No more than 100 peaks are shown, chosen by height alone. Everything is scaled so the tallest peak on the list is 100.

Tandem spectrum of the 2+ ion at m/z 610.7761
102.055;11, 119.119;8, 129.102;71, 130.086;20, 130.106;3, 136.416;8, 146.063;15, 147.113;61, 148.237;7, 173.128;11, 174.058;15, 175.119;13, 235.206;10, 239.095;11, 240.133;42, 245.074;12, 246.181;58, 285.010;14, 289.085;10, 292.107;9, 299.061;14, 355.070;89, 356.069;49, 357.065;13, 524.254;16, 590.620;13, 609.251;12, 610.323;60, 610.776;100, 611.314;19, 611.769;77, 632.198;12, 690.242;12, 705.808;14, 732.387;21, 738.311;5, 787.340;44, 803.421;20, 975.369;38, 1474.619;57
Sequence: [Acetyl]-MDEANKEDVK (confidence 99%)
Theoretical neutral mass: 1219.5391 Da; Matched intensity: 42%; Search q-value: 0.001; Source protein: AT22944p (tous, Q8IHA3); Taxon: Drosophila melanogaster; Measured neutral mass: 1219.538 Da; Order taken from the database: N5-D8
Annotated peaks:
immonium E: 102.06
y1-H2O: 129.10
y1-NH3: 130.09
y1-H2O+i: 130.11
a1: 146.06
y1: 147.11
b1: 174.06
y2: 246.18
b2: 289.09
y9^2: 524.25
p^2: 610.78
y6: 732.39
y7: 803.42
b8: 975.37

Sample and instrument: Species of origin: Drosophila melanogaster. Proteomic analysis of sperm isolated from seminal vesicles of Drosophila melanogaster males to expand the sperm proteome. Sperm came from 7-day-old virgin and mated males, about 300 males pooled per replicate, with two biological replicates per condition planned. Conditions of this sample: strain: w1118; material: sperm from seminal vesicles; time: 7 days old; medium: cornmeal medium. Protein digestion was performed with trypsin. Source instrument: Q Exactive.